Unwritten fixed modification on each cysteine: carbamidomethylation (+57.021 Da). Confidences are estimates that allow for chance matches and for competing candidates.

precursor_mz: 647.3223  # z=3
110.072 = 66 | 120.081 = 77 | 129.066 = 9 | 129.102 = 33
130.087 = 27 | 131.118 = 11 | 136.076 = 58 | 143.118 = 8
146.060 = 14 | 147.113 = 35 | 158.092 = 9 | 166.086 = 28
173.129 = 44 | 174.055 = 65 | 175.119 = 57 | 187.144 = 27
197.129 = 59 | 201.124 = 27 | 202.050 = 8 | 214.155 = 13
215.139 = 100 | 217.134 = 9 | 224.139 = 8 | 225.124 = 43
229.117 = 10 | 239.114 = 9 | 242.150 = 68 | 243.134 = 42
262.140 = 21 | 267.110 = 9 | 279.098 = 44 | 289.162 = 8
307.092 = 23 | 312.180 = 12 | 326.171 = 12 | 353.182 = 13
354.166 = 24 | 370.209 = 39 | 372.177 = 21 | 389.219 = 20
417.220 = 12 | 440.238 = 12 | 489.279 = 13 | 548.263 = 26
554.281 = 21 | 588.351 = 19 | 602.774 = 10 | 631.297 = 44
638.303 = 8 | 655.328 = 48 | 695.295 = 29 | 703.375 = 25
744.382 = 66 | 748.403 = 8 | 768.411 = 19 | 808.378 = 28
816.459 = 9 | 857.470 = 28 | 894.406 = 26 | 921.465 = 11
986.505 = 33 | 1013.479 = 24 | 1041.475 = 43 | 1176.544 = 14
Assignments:
y1: 147.113
y2: 262.140
b2: 267.110
b7: 894.406
b8: 1041.475
b9++: 602.774
y1-H2O: 129.102
y1-NH3: 130.087
a2: 239.114
a8: 1013.479
imm H: 110.072
imm F: 120.081
imm Y: 136.076
Peptide matches:
1. HEIRDENFYFLTLDK - 90%
Elemental formula: C89H130N22O27
Calculated monoisotopic mass: 1938.9476 Da
Explained intensity: 24%
Backbone bonds with an ion: 6 of 14
Observed mass: 1938.945 Da

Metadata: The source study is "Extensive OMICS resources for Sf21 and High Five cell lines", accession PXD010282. Organisms in this study: Spodoptera frugiperda and Trichoplusia ni. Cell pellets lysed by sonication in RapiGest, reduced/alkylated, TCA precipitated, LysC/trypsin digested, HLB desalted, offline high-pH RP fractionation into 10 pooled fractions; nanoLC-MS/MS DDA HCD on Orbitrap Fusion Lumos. Proteins were cut into peptides with trypsin. Fragment peaks have been charge-reduced to 1+ wherever their charge could be determined.